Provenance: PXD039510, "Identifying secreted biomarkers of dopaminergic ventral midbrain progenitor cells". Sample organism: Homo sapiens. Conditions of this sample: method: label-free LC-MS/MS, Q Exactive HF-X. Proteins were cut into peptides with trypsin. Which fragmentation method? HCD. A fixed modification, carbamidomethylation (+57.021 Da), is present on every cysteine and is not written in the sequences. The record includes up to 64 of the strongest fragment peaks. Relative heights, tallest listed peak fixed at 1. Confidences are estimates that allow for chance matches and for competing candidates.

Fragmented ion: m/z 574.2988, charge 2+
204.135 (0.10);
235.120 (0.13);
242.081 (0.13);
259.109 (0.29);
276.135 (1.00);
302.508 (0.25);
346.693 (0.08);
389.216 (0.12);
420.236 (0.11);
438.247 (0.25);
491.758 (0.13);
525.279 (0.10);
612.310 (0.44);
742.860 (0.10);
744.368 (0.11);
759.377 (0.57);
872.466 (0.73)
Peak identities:
  204.135 y2
  438.247 y4
  525.279 y5
  612.310 y6
  759.377 y7
  872.466 y8
  276.135 b2
  389.216 b3
  420.236 y4-18
  491.758 y9-18^2
  259.109 b2-17
  235.120 int PH
Match: FQLFSSPHGK
Probability correct: 99%
Chemical formula: C54H78N14O14
Share of listed intensity explained: 86%
Cleavages seen: 6 of 9
Source protein: Serotransferrin (TF, P02787)
Position in protein: 301-310
Order taken from the database: F1-Q2, P7-H8, G9-K10